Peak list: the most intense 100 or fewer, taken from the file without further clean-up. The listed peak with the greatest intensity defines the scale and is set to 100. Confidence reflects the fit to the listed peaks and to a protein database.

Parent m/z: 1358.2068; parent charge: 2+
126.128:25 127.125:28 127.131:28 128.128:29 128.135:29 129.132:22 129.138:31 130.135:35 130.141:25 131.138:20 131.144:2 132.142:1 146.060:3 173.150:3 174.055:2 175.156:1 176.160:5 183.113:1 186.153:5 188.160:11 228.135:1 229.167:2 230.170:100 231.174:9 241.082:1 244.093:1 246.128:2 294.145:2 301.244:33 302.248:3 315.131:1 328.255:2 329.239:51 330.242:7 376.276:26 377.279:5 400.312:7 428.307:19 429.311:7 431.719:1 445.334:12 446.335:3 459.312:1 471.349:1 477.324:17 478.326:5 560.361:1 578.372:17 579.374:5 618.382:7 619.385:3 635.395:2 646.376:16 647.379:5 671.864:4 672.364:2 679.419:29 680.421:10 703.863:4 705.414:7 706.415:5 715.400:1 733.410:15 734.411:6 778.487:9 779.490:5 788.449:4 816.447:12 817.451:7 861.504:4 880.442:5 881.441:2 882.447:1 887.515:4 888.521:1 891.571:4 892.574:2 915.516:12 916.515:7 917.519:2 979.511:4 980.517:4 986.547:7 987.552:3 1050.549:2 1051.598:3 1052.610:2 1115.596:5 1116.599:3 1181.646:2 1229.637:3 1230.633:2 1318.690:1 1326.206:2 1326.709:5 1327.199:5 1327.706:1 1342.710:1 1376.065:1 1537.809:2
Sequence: (+229.16)-VVW(+31.99)SM(+15.99)VAENLEEC(+57.02)IVTTTK(+229.16) (high, 90%)
Mods: a TMT 6/10/11-plex tag on the N-terminus, dioxidation on W3, oxidation on M5, carbamidomethylation on C13 and a TMT 6/10/11-plex tag on K19; Elemental formula: C112[13C]8H197N25[15N]2O39S2; Monoisotopic mass: 2714.3913 Da; Mass error: +2.9 ppm; Explained intensity: 89%; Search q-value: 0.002; Taxon: Mus musculus; Observed mass: 2714.399 Da; Order not shown by the fragments: E8-E12
Marked peaks: tag reporter at 126.128, tag reporter at 127.125, tag reporter at 127.131, tag reporter at 128.128, tag reporter at 128.135, tag reporter at 129.132, tag reporter at 129.138, tag reporter at 130.135, tag reporter at 130.141, tag reporter at 131.138, tag reporter at 131.144, tag reporter 13C at 132.142, int(NL) at 228.135, whole tag at 230.170, whole tag 13C at 231.174, int(EN) at 244.093, a1 at 301.244, a1 13C at 302.248, int(AEN) at 315.131, b1 at 329.239, b1 13C at 330.242, y1 at 376.276, y1 13C at 377.279, a2 at 400.312, b2 at 428.307, b2 13C at 429.311, y2-H2O at 459.312, y2 at 477.324, y2 13C at 478.326, y3-H2O at 560.361, y3 at 578.372, y3 13C at 579.374, a3 at 618.382, a3 13C at 619.385, b3 at 646.376, b3 13C at 647.379, y4 at 679.419, y4 13C at 680.421, a4 at 705.414, a4 13C at 706.415, b4-H2O at 715.400, b4 at 733.410, b4 13C at 734.411, y5 at 778.487, y5 13C at 779.490, b5-CH4SO at 816.447, b5-CH4SO 13C at 817.451, b5 at 880.442, b5 13C at 881.441, b5 13C2 at 882.447, y6 at 891.571, y6 13C at 892.574, b6-CH4SO at 915.516, b6-CH4SO 13C at 916.515, b6-CH4SO 13C2 at 917.519, b6 at 979.511, b6 13C at 980.517, b7-CH4SO at 986.547, b7-CH4SO 13C at 987.552, b7 at 1050.549, y7 at 1051.598, y7 13C at 1052.610, b8-CH4SO at 1115.596, b8-CH4SO 13C at 1116.599, b9-CH4SO at 1229.637, b9-CH4SO 13C at 1230.633, prec-CH4SO++ at 1326.206

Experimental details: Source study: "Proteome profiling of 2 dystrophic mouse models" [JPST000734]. The sample analysed here came from Mus musculus. Experimental condition: strain: C57BL/6 background; material: tibialis anterior muscle; health: mixed: healthy and Duchenne muscular dystrophy models; time: 80 weeks of age; multiplexed genotypes: wild type, mdx, mdx52 (3 mice each); fraction: IEF fraction 39. Protease: trypsin. Peptides were fragmented with HCD and the spectra were recorded on Q Exactive.